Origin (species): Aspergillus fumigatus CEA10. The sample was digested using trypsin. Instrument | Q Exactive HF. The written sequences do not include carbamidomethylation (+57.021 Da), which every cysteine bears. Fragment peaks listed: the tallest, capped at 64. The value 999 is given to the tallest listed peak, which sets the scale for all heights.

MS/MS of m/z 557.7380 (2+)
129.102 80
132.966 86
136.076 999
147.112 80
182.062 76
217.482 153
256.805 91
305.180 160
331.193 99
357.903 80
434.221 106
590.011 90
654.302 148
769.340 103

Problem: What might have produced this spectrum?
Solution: [-17.0265]-QAYDGYEASK
Chance of being right: 99%

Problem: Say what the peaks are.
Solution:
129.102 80 y1-H2O
132.966 86 unassigned
136.076 999 imm. Y
147.112 80 y1
182.062 76 unassigned
217.482 153 unassigned
256.805 91 unassigned
305.180 160 y3
331.193 99 unassigned
357.903 80 unassigned
434.221 106 y4
590.011 90 unassigned
654.302 148 y6
769.340 103 y7

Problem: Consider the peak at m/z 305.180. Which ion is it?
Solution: The identity of the m/z 305.180 peak is y3: the last 3 residues (ASK), charge 1+.

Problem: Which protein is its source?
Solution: Eisosome core component (PIL1, A0A229XT98), residues 240 to 249.